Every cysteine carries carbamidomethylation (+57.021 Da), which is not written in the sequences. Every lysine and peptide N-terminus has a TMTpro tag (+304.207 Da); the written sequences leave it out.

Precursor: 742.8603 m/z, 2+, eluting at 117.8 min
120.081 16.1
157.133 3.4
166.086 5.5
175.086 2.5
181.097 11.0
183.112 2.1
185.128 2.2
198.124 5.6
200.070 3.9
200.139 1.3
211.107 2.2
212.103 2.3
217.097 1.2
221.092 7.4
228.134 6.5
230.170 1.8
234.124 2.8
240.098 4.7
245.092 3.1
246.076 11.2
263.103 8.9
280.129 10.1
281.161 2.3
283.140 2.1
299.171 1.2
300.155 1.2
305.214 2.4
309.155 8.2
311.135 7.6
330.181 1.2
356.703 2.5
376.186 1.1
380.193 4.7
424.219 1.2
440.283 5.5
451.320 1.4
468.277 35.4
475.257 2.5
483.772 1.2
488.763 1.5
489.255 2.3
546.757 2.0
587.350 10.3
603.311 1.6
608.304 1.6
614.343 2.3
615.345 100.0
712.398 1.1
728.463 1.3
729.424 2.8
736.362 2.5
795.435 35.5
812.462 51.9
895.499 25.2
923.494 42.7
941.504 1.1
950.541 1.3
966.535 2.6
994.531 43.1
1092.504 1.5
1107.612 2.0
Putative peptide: YFPT(+79.97)QALNF
Match confidence: 99%
Mods: phosphorylation on T4 | Calculated monoisotopic mass: 1483.7073 Da | Error: -0.9 ppm | Explained intensity: 63% | Backbone bonds with an ion: 6 of 8 | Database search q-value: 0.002 | Cleavage: one end was not made by the enzyme
Labelled peaks:
* 120.081 = F immonium
* 157.133 = int(AL-CO)
* 166.086 = y1
* 185.128 = int(AL)
* 200.139 = int(LN-CO)
* 228.134 = int(LN)
* 263.103 = y2-NH3
* 280.129 = y2
* 299.171 = int(ALN)
* 305.214 = cleaved tag
* 376.186 = y3-NH3
* 440.283 = a1
* 468.277 = b1
* 587.350 = a2
* 615.345 = b2
* 712.398 = b3
* 795.435 = b4-H3PO4
* 923.494 = b5-H3PO4
* 994.531 = b6-H3PO4
* 1092.504 = b6
* 1107.612 = b7-H3PO4

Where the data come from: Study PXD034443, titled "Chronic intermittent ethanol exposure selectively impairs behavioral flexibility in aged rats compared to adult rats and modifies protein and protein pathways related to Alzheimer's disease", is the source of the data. Sample: Rattus norvegicus. Sample conditions: material: hippocampus; time: young adult (8 weeks old at start); extract: phosphopeptide enrichment; tmt mix: ethanol gavage and water gavage rats; fraction: 10. Proteins were cut into peptides with trypsin. Recorded on Q Exactive HF.